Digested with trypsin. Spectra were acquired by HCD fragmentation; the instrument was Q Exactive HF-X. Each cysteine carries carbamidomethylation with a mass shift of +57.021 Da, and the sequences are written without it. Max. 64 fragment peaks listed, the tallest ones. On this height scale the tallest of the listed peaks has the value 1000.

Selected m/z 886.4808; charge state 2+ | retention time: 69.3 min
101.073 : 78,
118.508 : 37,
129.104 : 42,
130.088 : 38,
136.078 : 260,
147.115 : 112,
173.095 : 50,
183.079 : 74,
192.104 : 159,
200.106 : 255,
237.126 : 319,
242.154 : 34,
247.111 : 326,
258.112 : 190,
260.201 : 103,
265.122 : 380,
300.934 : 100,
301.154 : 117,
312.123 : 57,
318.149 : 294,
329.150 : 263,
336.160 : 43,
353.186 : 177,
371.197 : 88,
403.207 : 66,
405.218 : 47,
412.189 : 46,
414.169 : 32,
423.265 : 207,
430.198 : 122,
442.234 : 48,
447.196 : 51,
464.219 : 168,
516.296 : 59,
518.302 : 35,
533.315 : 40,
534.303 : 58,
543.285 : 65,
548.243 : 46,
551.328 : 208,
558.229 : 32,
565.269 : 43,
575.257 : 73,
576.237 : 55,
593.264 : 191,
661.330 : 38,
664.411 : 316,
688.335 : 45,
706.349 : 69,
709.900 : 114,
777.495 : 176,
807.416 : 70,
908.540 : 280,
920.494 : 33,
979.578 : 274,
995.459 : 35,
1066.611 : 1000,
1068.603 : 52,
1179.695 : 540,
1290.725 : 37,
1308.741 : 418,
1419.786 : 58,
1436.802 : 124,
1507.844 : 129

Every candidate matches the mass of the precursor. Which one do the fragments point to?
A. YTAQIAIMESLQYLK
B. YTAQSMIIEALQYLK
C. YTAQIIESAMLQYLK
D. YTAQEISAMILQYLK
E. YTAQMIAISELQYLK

Result: D, YTAQEISAMILQYLK. Matched b and y fragment ions: 11 for A, 11 for B, 11 for C, 19 for D and 11 for E.

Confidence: 0.99
Ions assigned: 147.115 [y1], 260.201 [y2], 423.265 [y3], 551.328 [y4], 664.411 [y5], 777.495 [y6], 908.540 [y7], 979.578 [y8], 1066.611 [y9], 1179.695 [y10], 1308.741 [y11], 1436.802 [y12], 1507.844 [y13], 265.122 [b2], 336.160 [b3], 464.219 [b4], 593.264 [b5], 706.349 [b6], 995.459 [b9], 129.104 [y1-H2O], 130.088 [y1-NH3], 533.315 [y4-H2O], 534.303 [y4-NH3], 1290.725 [y11-H2O], 1419.786 [y12-NH3], 709.900 [y12-H2O²⁺], 247.111 [b2-H2O], 318.149 [b3-H2O], 447.196 [b4-NH3], 575.257 [b5-H2O], 576.237 [b5-NH3], 688.335 [b6-H2O], 237.126 [a2], 565.269 [a5], 173.095 [TA internal], 200.106 [AQ internal], 242.154 [LQ internal], 258.112 [QE internal], 301.154 [TAQ internal], 329.150 [AQE internal], 353.186 [QEI-H2O internal], 371.197 [QEI internal], 403.207 [ISAM internal], 405.218 [LQY internal], 430.198 [TAQE internal], 442.234 [AQEI internal], 518.302 [ILQY internal], 101.073 [imm. Q], 136.078 [imm. Y]